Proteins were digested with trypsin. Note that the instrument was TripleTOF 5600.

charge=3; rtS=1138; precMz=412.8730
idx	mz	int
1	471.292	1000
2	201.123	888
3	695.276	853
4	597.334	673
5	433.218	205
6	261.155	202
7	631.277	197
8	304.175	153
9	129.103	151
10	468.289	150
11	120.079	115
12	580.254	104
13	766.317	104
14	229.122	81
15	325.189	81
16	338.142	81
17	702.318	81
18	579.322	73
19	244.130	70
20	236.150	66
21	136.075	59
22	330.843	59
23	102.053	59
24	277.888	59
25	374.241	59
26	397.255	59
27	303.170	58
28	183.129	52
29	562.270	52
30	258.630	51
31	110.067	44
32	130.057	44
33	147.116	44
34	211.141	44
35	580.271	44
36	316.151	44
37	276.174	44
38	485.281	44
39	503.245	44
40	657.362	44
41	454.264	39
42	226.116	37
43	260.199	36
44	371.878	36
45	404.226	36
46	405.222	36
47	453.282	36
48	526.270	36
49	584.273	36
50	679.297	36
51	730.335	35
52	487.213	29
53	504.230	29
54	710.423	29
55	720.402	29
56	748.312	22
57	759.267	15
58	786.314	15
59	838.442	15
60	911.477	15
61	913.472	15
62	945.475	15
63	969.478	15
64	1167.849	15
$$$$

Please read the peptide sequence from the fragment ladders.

Since the precursor at m/z 412.8730 has charge 3+, its neutral mass is 1235.597 Da.

Series: y; read from: C-terminus; start: water plus a proton (19.018):
y2 261.155: +242.137 = possibly E + L/I, or K + N (order not shown)
y3 374.241: +113.086 = L/I
y4 471.292: +97.051 = P
y? 657.362: +186.070 = possibly W, or A + D, or E + G (order not shown)
The gap from the last y ion to the whole peptide (MH+) is 579.24, which corresponds to a gap, not read here

b ions: N-terminus first, starting mass one proton (1.007):
b2 304.175: +303.168 = possibly F + R (order not shown)
b3 433.218: +129.043 = E
b4 580.254: +147.036 = M(+15.99)
b5 695.276: +115.022 = D
b6 766.317: +71.041 = A

Together the steps give (303.168 Da)EM[Oxidation]DAPL(242.137 Da), with each open stretch written as its mass. L = Leu or Ile.

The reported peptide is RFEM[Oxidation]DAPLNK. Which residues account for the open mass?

Gap 303.168 -> RF (303.170)
Gap 242.137 -> NK (242.138)
The whole peptide comes to 1235.597 Da, against 1235.597 measured.

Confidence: very strong, 99%
Ion assignments: 261.155 [y2] | 374.241 [y3] | 471.292 [y4] | 236.150 [y4++] | 657.362 [y6] | 304.175 [b2] | 433.218 [b3] | 580.254 [b4] | 695.276 [b5] | 766.317 [b6] | 129.103 [y1-H2O] | 244.130 [y2-NH3] | 453.282 [y4-H2O] | 454.264 [y4-NH3] | 702.318 [b6-CH4SO] | 748.312 [b6-H2O] | 405.222 [a3] | 325.189 [PLN internal] | 102.053 [imm. E] | 120.079 [imm. F]